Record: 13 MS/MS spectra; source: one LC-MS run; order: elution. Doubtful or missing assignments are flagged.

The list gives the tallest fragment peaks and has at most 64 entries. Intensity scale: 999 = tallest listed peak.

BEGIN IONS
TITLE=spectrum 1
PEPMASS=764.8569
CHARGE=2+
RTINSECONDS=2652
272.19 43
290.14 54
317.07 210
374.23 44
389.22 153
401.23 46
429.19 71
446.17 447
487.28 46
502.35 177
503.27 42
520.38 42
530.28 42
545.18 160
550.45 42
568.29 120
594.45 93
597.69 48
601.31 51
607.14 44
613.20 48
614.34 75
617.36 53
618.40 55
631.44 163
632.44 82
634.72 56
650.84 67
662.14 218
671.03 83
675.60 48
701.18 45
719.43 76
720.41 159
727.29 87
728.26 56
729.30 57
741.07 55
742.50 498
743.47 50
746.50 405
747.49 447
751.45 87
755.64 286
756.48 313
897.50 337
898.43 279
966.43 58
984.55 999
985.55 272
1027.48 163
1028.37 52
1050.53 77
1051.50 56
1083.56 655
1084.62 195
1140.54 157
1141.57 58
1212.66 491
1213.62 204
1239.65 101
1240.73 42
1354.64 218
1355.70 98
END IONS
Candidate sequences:
1. [+57.0215]-MQEVSHEEIVDR 0.85
2. none of these 0.15
Formula: C62H101N19O24S
Cleavages seen: 10 of 11
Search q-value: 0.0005
Stretches of unproven order: H6-E7
Explained peaks: y2 (290.14); y3 (389.22); y4 (502.35); y5 (631.44); y7 (897.50); y8 (984.55); y9 (1083.56); y10 (1212.66); y11 2+ (671.03); b2 (317.07); b3 (446.17); b4 (545.18); b7 (898.43); b8 (1027.48); b9 (1140.54); b10 (1239.65); b11 (1354.64); y2-H2O (272.19); y8-H2O (966.43); b3-NH3 (429.19); b6-H2O (751.45); y4 isotope (503.27); y8 isotope (985.55); b8 isotope (1028.37); y9 isotope (1084.62); b9 isotope (1141.57); y10 isotope (1213.62); b10 isotope (1240.73); b11 isotope (1355.70)

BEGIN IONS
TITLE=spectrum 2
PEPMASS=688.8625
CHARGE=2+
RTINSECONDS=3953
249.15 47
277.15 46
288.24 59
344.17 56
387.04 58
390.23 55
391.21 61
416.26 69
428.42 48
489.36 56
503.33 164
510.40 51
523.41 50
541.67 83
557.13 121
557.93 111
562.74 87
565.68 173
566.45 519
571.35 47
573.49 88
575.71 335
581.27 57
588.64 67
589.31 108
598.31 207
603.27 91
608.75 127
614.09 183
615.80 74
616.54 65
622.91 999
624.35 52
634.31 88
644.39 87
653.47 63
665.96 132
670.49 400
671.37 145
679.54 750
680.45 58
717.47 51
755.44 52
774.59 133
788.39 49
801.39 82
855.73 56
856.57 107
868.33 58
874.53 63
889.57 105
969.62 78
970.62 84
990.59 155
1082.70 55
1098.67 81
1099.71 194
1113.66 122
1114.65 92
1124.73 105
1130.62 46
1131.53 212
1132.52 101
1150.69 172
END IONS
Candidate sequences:
1. IIC[+57.0215]TN[+0.9840]GTISQLR 0.99
Formula: C57H101N17O20S
Cleavages seen: 9 of 11
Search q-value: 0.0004
Stretches of unproven order: L11-R12
Explained peaks: y2 (288.24); y3 (416.26); y4 (503.33); y5 (616.54); y6 (717.47); y7 (774.59); y8 (889.57); y9 (990.59); y10 (1150.69); y10 2+ (575.71); b5 (603.27); b8 (874.53); b8-H2O (856.57); precursor-H2O 2+ (679.54)

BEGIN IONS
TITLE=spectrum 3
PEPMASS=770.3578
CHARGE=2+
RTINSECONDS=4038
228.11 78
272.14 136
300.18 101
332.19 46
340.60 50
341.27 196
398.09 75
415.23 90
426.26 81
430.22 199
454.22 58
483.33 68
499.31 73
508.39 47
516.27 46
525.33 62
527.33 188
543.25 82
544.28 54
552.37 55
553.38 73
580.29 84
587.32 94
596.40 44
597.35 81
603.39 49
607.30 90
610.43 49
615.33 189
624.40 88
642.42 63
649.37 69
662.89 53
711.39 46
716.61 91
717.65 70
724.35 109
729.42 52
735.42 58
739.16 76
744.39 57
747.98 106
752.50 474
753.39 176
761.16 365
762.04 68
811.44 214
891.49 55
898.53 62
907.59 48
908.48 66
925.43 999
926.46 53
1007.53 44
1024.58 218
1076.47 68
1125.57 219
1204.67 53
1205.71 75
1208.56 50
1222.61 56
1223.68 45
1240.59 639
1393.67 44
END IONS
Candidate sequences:
1. WLDTVNSNYDNAK 0.99
Formula: C67H98N18O24
Cleavages seen: 9 of 12
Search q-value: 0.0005
Stretches of unproven order: W1-L2, Y9-D10, N11-A12
Explained peaks: y3 (332.19); y5 (610.43); y6 (724.35); y7 (811.44); y8 (925.43); y9 (1024.58); y10 (1125.57); y11 (1240.59); b2 (300.18); b3 (415.23); b4 (516.27); b5 (615.33); b6 (729.42); b10 (1208.56); b12 (1393.67); y4-NH3 (430.22); y8-NH3 (908.48); y9-NH3 (1007.53); y11-H2O (1222.61); b5-H2O (597.35); b6-H2O (711.39); b9-NH3 (1076.47); a2 (272.14); a5 (587.32); precursor-H2O 2+ (761.16); y8 isotope (926.46); y11-H2O isotope (1223.68)

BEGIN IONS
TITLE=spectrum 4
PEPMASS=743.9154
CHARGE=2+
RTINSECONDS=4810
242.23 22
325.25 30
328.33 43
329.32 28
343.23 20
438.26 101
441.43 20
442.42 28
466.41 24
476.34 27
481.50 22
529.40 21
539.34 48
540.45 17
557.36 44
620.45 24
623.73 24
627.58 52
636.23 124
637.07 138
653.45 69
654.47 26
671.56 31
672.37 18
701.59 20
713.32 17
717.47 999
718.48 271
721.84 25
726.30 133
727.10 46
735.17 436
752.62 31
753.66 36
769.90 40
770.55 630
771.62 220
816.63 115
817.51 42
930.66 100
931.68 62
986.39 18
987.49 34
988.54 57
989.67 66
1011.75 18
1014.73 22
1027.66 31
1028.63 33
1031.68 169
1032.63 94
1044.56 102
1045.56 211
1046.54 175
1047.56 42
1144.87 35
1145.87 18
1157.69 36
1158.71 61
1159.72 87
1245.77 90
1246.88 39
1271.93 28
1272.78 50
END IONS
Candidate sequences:
1. [+57.0215]-ALTITNVPGSTLSR 0.70
2. none of these 0.30
Explained peaks: y4 (476.34); y6 (620.45); y7 (717.47); y8 (816.63); y9 (930.66); y10 (1031.68); y11 (1144.87); y12 (1245.77); b2 (242.23); b3 (343.23); b5 (557.36); b6 (671.56); b7 (770.55); b3-H2O (325.25); b4-H2O (438.26); b5-H2O (539.34); b6-H2O (653.45); b7-H2O (752.62); b7-NH3 (753.66); a5 (529.40); precursor-H2O 2+ (735.17); b6 isotope (672.37); y7 isotope (718.48); b7 isotope (771.62); y8 isotope (817.51); y9 isotope (931.68); y10 isotope (1032.63); y11 isotope (1145.87); y12 isotope (1246.88)

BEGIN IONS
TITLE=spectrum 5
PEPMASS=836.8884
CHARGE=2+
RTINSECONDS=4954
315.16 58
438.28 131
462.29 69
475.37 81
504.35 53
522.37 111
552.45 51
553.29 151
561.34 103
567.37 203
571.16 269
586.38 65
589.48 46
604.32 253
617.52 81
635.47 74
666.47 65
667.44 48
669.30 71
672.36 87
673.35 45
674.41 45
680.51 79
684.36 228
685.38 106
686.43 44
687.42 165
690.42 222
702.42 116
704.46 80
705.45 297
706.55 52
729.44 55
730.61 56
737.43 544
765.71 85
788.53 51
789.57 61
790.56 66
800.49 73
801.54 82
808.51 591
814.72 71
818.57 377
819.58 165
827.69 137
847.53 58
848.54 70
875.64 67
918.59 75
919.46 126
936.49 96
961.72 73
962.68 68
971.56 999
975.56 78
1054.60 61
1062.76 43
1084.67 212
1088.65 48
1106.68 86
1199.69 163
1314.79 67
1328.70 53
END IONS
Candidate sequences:
1. ENTEDIYAGIE[+57.0215]YAK 0.30
2. ENTEDIYAGIEYAK[+57.0215] 0.30
3. none of these 0.40
Explained peaks (best match): y4 (567.37); y5 (680.51); y6 (737.43); y7 (808.51); y8 (971.56); y9 (1084.67); y10 (1199.69); y11 (1328.70); b6 (702.42); b8 (936.49); b10 (1106.68); y7-H2O (790.56); b5-H2O (571.16); b6-H2O (684.36); b7-H2O (847.53); b7-NH3 (848.54); b8-H2O (918.59); b8-NH3 (919.46); b9-H2O (975.56); b10-H2O (1088.65); a5 (561.34)

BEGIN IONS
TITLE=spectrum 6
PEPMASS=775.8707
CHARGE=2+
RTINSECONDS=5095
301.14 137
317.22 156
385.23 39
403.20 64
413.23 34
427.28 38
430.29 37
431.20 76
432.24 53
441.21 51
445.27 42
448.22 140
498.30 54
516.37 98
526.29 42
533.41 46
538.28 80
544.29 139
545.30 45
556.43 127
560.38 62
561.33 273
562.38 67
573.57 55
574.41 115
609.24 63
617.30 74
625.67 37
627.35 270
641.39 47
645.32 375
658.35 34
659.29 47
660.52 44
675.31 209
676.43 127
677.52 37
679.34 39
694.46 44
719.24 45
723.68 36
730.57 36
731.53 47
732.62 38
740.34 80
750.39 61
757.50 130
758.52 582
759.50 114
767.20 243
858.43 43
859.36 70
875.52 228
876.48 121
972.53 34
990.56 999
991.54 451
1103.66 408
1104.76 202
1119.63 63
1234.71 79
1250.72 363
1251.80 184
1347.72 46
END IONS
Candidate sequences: no reliable match

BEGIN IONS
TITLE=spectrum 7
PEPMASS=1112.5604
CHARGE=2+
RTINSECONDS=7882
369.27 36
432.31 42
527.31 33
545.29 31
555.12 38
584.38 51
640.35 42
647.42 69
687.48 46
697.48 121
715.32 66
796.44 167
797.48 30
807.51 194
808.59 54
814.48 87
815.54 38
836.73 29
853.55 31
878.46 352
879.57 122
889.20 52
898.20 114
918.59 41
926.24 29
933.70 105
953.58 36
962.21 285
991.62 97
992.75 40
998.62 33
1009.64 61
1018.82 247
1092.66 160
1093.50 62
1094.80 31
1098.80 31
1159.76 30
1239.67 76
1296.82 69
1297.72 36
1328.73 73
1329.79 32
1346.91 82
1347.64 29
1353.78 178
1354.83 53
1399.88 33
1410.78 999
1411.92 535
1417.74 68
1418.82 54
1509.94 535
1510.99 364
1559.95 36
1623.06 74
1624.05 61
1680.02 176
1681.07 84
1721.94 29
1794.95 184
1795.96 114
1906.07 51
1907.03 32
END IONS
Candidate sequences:
1. GMLGAN[+0.9840]GIVGGGFTLAC[+57.0215]GSALTAK 0.98
Formula: C95H158N26O31S2
Cleavages seen: 18 of 23
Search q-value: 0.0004
Stretches of unproven order: G1-M2, G18-S19, L21-K24
Explained peaks: y4 (432.31); y7 (647.42); y8 (807.51); y9 (878.46); y10 (991.62); y11 (1092.66); y12 (1239.67); y13 (1296.82); y14 (1353.78); y15 (1410.78); y16 (1509.94); y17 (1623.06); y18 (1680.02); y19 (1794.95); y19 2+ (898.20); y20 2+ (933.70); y21 2+ (962.21); y22 2+ (1018.82); b6 (545.29); b8 (715.32); b9 (814.48); b15 (1346.91); b16 (1417.74); b19 (1721.94); y22-H2O 2+ (1009.64); b6-H2O (527.31); b7-H2O (584.38); b8-H2O (697.48); b9-H2O (796.44); b10-H2O (853.55); b15-H2O (1328.73); b16-H2O (1399.88); b17-H2O (1559.95); a8 (687.48); y8 isotope (808.59); b9 isotope (815.54); y9 isotope (879.57); y10 isotope (992.75); y11 isotope (1093.50); y13 isotope (1297.72); y14 isotope (1354.83); y15 isotope (1411.92); b16 isotope (1418.82); y16 isotope (1510.99); y17 isotope (1624.05); y18 isotope (1681.07); y19 isotope (1795.96)

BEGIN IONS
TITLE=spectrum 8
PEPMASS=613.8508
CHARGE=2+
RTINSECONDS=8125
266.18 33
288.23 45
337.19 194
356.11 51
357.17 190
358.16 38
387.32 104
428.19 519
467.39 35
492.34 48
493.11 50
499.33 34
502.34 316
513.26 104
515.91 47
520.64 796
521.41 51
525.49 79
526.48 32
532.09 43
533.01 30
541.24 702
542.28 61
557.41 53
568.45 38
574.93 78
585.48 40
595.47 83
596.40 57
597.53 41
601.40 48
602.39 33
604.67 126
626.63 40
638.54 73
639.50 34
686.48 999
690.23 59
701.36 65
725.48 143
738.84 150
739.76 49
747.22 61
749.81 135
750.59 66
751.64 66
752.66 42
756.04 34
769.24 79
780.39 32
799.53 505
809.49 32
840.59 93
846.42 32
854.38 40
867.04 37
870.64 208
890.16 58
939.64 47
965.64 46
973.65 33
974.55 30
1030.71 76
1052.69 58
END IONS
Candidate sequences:
1. [+26.0157]-IGC[+57.0215]AIAIDVLR 0.90
Cleavages seen: 8 of 10
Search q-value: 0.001
Stretches of unproven order: I1-G2, A6-I7
Explained peaks: y2 (288.23); y3 (387.32); y4 (502.34); y6 (686.48); y7 (799.53); y8 (870.64); y9 (1030.71); b3 (357.17); b4 (428.19); b5 (541.24); b7 (725.48); b8 (840.59); b9 (939.64); b10 (1052.69); a5 (513.26); precursor-H2O 2+ (604.67); b3 isotope (358.16); b5 isotope (542.28)

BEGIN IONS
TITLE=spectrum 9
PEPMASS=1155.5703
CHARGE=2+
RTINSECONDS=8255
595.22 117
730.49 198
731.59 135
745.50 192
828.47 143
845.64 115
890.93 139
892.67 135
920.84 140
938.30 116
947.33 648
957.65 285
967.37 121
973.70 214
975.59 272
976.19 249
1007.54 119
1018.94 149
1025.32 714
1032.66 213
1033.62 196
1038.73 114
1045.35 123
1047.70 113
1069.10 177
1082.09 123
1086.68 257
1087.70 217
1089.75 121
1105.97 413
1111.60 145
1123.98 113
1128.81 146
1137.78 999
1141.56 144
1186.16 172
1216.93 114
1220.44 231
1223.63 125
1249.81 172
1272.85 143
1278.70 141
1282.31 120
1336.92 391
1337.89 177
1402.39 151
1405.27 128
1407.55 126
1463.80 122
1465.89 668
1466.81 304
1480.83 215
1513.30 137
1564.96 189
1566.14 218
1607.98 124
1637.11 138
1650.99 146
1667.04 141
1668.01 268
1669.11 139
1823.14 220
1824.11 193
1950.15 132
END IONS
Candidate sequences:
1. FIVGPC[+57.0215]AVESYEQVAEVAAAAK with an M+1 precursor 0.45
2. none of these 0.55
Explained peaks: y8 (730.49); y10 (957.65); y11 (1086.68); y12 (1249.81); y13 (1336.92); y14 (1465.89); y15 (1564.96); y18 2+ (947.33); y19 2+ (975.59); y20 2+ (1025.32); b7 (745.50); b9 (973.70); b11 (1223.63); b13 (1480.83); b15 (1650.99); b13-NH3 (1463.80); a10 (1032.66); y19 or b18 (1950.15); y11 isotope (1087.70); y13 isotope (1337.89); y14 isotope (1466.81); y15 isotope (1566.14)

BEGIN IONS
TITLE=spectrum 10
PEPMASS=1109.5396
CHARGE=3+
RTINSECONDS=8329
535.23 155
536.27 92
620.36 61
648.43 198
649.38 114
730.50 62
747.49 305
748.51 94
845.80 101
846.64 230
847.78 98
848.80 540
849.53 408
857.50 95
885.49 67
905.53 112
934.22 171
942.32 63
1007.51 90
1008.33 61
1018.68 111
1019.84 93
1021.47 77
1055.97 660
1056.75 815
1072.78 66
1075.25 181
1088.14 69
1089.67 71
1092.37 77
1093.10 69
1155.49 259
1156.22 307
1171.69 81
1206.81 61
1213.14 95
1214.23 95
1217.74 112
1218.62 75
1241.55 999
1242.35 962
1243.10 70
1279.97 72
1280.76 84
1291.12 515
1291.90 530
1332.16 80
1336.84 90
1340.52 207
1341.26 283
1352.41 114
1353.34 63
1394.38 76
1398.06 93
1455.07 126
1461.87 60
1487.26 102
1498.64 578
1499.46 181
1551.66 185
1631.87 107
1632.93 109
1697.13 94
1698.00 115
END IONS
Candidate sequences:
1. [+57.0215]-FQSDIVVGDAQPFGIPSAYGGPHC[+57.0215]GFFAVTK 0.35
2. none of these 0.65
Explained peaks: y16 2+ (848.80); y20 2+ (1055.97); y22 2+ (1155.49); y24 2+ (1241.55); y25 2+ (1291.12); y26 2+ (1340.52); b4 (535.23); b5 (648.43); b6 (747.49); b7 (846.64); b9 (1018.68); b10 (1089.67); b11 (1217.74); b13 (1461.87); b15 (1631.87); b24 2+ (1279.97); b6-NH3 (730.50); b8-H2O (885.49); a5 (620.36); b6 isotope (748.51); b7 isotope (847.78); b11 isotope (1218.62); b15 isotope (1632.93)

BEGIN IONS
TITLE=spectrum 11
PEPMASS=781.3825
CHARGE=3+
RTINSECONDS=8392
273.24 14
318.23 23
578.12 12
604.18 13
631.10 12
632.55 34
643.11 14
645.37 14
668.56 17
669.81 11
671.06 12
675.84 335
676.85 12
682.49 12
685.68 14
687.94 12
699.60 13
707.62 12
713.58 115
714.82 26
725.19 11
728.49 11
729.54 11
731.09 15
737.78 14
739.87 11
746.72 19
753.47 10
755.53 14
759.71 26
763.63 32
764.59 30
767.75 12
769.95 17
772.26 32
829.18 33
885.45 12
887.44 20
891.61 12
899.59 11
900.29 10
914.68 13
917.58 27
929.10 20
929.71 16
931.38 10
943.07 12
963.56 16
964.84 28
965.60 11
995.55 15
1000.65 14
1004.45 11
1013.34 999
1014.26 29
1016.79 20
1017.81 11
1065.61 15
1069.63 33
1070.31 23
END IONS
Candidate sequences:
1. GFIPASLVEAH[+57.0215]FVEDFTDYK 0.35
2. none of these 0.65
Explained peaks: y7 (917.58); y13 2+ (829.18); y16 2+ (964.84); y17 2+ (1013.34); y17 3+ (675.84); y18 2+ (1069.63); b3 (318.23); b13 2+ or y18 3+ (713.58)

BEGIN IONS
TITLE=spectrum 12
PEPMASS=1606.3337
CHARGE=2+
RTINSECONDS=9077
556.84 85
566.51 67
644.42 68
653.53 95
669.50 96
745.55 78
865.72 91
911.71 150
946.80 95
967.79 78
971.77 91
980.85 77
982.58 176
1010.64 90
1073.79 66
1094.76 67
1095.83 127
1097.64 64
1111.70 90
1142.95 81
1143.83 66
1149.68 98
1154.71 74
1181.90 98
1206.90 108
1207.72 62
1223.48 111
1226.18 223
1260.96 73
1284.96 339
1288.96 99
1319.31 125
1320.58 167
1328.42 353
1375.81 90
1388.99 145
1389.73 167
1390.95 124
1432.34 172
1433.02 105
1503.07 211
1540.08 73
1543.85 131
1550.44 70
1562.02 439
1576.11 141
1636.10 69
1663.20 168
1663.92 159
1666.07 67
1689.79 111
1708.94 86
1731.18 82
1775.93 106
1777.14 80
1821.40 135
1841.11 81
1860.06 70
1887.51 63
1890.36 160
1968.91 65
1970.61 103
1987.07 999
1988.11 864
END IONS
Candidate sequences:
1. LTDIISPELIEPNLSGETSDDIIDELIQK with an M+1 precursor 0.90
Formula: C140H232N32O53
Cleavages seen: 13 of 28
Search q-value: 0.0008
Stretches of unproven order: L1-I5, P7-L9, G16-E17, S19-D21, D24-K29
Explained peaks: y6 (745.55); y8 (971.77); y11 (1288.96); y12 (1389.73); y14 (1576.11); y15 (1663.20); y16 (1775.93); y17 (1890.36); y18 (1987.07); y23 2+ (1284.96); y24 2+ (1328.42); b9 (982.58); b10 (1095.83); b15 (1636.10); b11-H2O (1206.90); b11-H2O isotope (1207.72); y18 isotope (1988.11)

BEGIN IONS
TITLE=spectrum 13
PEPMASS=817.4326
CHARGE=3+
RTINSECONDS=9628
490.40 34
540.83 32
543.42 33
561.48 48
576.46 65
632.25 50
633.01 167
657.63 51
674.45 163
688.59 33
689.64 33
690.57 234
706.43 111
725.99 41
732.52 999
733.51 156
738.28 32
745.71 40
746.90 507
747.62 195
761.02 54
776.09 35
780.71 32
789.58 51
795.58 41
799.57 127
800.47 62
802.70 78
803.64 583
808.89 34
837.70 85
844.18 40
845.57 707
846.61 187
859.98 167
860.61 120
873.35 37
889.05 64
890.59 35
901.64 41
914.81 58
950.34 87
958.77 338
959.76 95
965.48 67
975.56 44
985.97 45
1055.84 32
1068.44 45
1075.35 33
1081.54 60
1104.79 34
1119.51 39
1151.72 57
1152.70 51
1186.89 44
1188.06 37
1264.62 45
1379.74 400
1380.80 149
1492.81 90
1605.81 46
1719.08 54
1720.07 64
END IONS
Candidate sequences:
1. [+57.0215]-FGVEALYQDALDILLPVEYPK 0.65
2. none of these 0.35
Explained peaks: y6 (732.52); y7 (845.57); y8 (958.77); y10 (1186.89); y15 2+ (889.05); b4 (490.40); b5 (561.48); b6 (674.45); b8 (965.48); b10 (1151.72); b10 2+ (576.46); b11 (1264.62); b11 2+ (633.01); b12 (1379.74); b12 2+ (690.57); b13 (1492.81); b13 2+ (746.90); b14 (1605.81); b14 2+ (803.64); b15 (1719.08); b15 2+ (859.98); b5-H2O (543.42); y6 isotope (733.51); y7 isotope (846.61); y8 isotope (959.76); y10 isotope (1188.06); b12 isotope (1380.80); b15 isotope (1720.07)

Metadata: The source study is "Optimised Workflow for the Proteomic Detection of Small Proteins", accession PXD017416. The sample comes from Bacillus subtilis subsp. subtilis str. 168. Experimental condition: strain: 168 trp+; material: cells; extract: trypsin digest; method: LTQ Orbitrap Elite, CID. Proteins were proteolysed with trypsin. Method used for fragmentation: CID. MS2 resolution: low (0.5 m/z tolerance).